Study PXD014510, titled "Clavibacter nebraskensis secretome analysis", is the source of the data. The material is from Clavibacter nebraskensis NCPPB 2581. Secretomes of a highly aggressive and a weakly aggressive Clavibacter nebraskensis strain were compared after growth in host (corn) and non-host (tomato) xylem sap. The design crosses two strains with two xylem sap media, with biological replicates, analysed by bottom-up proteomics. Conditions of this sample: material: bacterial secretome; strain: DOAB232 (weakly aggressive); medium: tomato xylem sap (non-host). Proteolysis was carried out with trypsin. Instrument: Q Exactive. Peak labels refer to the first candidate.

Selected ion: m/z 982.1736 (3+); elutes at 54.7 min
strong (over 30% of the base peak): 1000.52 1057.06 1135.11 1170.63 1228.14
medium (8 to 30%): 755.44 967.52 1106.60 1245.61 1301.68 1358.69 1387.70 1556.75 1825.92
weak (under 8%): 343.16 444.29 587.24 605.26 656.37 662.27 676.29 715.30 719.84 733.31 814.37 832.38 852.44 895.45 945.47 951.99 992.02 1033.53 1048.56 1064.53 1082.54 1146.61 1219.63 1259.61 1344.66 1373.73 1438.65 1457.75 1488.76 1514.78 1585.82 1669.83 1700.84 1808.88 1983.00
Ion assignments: b4 (343.16), y4 (444.29), b6-H2O (587.24), b6 (605.26), y6 (656.37), b7 (676.29), b8-H2O (715.30), b8 (733.31), y7 (755.44), b9-H2O (814.37), b9 (832.38), y16^2 (895.45), b10 (945.47), y17^2 (951.99), y9 (967.52), y18^2 (1000.52), y19-NH3^2 (1048.56), y19^2 (1057.06), y10-H2O (1064.53), y10 (1082.54), y20^2 (1106.60), y21^2 (1135.11), y22^2 (1170.63), y23-NH3^2 (1219.63), y23^2 (1228.14), y24^2 (1301.68), y26^2 (1387.70), y18-NH3 (1983.00)
Likeliest peptide: AVGDFDAGVIPISYTTVRDPDVPDVAVR [very strong]
Modifications: none
Elemental formula: C131H206N34O43
Theoretical neutral mass: 2943.4978 Da
Intensity explained: 81%
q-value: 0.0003
Source protein: Secreted protein containg a cellulose-binding domain and an expansin domain (CMN_00144, A0AAI8ZFS2)
Residues: 244-271
Measured neutral mass: 2943.499 Da